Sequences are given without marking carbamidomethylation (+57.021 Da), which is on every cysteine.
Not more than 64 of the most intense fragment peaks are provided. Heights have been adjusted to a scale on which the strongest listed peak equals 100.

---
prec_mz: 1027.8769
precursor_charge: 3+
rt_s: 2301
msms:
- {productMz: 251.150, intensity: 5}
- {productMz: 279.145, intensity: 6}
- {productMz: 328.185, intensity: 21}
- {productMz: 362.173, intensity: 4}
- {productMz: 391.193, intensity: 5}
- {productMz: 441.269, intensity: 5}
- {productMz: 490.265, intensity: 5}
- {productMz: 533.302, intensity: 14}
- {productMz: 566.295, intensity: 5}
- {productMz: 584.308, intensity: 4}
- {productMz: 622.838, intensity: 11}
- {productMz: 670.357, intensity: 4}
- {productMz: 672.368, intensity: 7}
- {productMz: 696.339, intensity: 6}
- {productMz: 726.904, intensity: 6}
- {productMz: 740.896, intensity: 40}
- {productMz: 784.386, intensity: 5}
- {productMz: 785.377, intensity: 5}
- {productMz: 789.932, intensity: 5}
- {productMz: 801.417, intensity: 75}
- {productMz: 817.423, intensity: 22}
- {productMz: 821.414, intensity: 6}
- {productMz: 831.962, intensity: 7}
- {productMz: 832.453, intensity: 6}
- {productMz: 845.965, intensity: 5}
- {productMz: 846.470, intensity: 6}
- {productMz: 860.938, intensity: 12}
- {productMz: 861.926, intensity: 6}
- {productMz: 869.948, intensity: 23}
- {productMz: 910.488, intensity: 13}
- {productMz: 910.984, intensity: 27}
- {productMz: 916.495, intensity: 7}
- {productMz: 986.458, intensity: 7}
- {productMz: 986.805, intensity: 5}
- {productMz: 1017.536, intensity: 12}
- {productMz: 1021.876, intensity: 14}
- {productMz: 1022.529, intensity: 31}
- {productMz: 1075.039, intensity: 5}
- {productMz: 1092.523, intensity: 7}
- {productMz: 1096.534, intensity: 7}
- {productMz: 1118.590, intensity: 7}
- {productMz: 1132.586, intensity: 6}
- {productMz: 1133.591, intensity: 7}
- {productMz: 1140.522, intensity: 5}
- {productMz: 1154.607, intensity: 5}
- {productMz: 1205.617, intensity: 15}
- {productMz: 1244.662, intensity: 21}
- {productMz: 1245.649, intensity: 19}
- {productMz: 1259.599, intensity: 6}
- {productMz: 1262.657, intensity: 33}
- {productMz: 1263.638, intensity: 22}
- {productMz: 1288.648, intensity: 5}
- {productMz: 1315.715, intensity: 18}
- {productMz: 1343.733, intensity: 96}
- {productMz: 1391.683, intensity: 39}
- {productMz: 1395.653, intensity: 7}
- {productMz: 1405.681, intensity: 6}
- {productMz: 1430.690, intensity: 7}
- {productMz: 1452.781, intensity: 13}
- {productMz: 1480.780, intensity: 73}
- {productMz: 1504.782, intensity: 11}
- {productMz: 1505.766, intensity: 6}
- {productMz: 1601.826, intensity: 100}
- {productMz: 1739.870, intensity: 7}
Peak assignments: 533.302 -> y5; 566.295 -> b10++; 622.838 -> b11++; 670.357 -> y6; 672.368 -> b12++; 696.339 -> y13++; 740.896 -> b13++; 801.417 -> y15++; 817.423 -> y7; 845.965 -> b15++; 846.470 -> b15++ isotope; 860.938 -> y16-H2O++; 869.948 -> y16++; 910.488 -> b16++; 910.984 -> y17-NH3++; 916.495 -> y8; 1017.536 -> y9; 1021.876 -> p-H2O+++; 1075.039 -> b20-NH3++; 1118.590 -> y10; 1154.607 -> y21++; 1205.617 -> y11; 1244.662 -> b11; 1262.657 -> y12; 1343.733 -> b12; 1391.683 -> y13; 1480.780 -> b13; 1504.782 -> y14; 1601.826 -> y15
ID: SVQSSERPLFLVHPIEGSTTVFHSLASR - 0.99
Mods: none
Formula: C137H217N39O42
Monoisotopic mass: 3080.6043 Da
Matched intensity: 71%
Protein: Fatty acid synthase (FASN, P49327)
Residues: 2236-2263
Order not shown by the fragments: S1-R7, P8-F10, S24-R28

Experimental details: Sampled organism(s): Homo sapiens. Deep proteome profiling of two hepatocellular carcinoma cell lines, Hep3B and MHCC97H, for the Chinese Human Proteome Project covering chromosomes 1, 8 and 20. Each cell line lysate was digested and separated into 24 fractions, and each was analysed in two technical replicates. Experimental condition: run type: fraction series; strain: MHCC97H; material: cells; health: hepatocellular carcinoma; method: Q Exactive, data-dependent LC-MS/MS; fraction: fraction 18. For these spectra the fragmentation method was HCD.